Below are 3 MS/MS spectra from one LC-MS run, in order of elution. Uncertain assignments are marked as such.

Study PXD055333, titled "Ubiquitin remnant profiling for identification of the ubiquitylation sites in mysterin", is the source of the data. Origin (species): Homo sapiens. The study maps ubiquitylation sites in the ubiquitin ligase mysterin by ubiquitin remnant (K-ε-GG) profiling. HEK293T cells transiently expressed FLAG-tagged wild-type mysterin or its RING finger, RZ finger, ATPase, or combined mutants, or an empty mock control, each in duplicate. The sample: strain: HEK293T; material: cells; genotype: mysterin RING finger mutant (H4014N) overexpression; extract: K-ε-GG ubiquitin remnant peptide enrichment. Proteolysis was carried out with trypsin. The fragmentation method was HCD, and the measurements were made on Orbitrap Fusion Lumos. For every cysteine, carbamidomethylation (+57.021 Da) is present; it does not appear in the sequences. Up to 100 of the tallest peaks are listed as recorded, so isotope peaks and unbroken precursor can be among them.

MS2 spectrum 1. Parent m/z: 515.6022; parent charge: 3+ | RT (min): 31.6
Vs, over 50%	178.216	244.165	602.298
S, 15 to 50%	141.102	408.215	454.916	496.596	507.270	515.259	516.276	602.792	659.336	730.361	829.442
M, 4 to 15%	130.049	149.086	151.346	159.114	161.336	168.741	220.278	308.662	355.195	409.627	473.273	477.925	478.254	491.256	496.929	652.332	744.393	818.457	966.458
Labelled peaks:
- 244.165: y2
- 744.393: y5
- 408.215: y6^2+
- 473.273: b5
- 659.336: b7
- 730.361: b8
- 355.195: y3-H2O
First choice: KVSSAEGAAK[+114.0429]EEPK (85%)

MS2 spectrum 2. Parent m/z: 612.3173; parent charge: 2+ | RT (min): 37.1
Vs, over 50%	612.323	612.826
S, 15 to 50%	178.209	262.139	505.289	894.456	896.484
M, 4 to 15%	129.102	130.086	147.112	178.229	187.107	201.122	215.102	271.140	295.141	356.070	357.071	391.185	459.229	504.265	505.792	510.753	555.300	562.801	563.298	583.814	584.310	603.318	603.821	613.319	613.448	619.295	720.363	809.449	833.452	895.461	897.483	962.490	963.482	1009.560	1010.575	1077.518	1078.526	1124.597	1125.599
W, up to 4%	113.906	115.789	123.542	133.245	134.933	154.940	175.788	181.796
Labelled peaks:
- 147.112: y1
- 262.139: y2
- 391.185: y3
- 504.265: y4
- 619.295: y5
- 894.456: y7
- 720.363: b5
- 833.452: b6
- 962.490: b7
- 1077.518: b8
- 129.102: y1-H2O
- 130.086: y1-NH3
- 459.229: b3-H2O
- 895.461: y7 M+1
- 1078.526: b8 M+1
First choice: SK[+114.0429]FKDLEDK (99%)

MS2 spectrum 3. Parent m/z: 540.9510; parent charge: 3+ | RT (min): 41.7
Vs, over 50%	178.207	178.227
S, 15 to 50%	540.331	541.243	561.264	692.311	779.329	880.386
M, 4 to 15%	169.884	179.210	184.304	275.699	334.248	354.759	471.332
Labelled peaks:
- 561.264: y5
- 692.311: y6
- 779.329: y7
- 880.386: y8
First choice: K[+114.0429]ISGLKTSMAEGER (45%); or KISGLK[+114.0429]TSMAEGER (40%)
The doubt is over which residue is modified.